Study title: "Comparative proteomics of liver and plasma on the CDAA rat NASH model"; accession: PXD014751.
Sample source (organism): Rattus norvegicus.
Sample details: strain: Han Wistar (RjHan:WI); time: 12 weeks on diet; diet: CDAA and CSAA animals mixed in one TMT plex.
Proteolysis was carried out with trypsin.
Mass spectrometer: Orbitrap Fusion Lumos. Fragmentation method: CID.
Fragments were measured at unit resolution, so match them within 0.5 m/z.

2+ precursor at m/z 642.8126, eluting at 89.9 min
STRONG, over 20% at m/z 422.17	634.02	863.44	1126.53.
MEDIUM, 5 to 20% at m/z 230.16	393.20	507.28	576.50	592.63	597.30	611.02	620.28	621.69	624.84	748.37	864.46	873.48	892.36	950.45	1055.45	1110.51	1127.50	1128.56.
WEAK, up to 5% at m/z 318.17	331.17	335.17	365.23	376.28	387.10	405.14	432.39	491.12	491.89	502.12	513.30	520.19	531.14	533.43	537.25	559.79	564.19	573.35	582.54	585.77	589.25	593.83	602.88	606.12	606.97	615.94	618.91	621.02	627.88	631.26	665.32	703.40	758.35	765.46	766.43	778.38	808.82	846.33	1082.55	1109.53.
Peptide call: [TMT6plex]-YNLQDSC[Carbamidomethyl]R (prob. 0.99)
Mods: a TMT 6/10/11-plex tag on the N-terminus and carbamidomethylation on C7; Elemental formula: C50[13C]4H86N15[15N]O18S; Calculated monoisotopic mass: 1283.6131 Da; Precursor mass error: -1.9 ppm; Intensity explained: 61%; Protein: Guanidino acid hydrolase, mitochondrial (Agmat, Q0D2L3)
Fragment annotation: 318.17 (y2-NH3) | 335.17 (y2) | 365.23 (a1) | 393.20 (b1) | 405.14 (y3-NH3) | 422.17 (y3) | 507.28 (b2) | 520.19 (y4-NH3) | 537.25 (y4) | 620.28 (b3) | 634.02 (prec-H2O^2+) | 665.32 (y5) | 748.37 (b4) | 778.38 (y6) | 846.33 (b5-NH3) | 863.44 (b5) | 864.46 (b5 isotope) | 892.36 (y7) | 950.45 (b6) | 1110.51 (b7)